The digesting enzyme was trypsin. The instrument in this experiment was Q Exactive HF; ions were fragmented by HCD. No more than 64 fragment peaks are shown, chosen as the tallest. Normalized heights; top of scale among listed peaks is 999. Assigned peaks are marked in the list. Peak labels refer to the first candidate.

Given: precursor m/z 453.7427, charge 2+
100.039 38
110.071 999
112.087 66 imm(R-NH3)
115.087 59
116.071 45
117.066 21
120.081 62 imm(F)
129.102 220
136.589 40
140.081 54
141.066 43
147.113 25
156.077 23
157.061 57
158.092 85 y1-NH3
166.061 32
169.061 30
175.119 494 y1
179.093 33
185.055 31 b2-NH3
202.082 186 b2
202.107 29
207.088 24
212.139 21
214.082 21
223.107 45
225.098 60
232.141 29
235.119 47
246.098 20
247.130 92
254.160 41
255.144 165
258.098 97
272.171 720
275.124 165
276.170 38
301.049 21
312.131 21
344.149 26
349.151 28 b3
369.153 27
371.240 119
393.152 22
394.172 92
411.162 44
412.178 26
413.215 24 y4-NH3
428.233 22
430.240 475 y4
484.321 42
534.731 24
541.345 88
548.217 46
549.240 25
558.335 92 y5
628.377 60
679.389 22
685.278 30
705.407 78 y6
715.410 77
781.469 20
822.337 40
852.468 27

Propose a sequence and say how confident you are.
SNFKPSAR
Est. probability: 0.95

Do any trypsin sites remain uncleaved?
Missed sites: 0.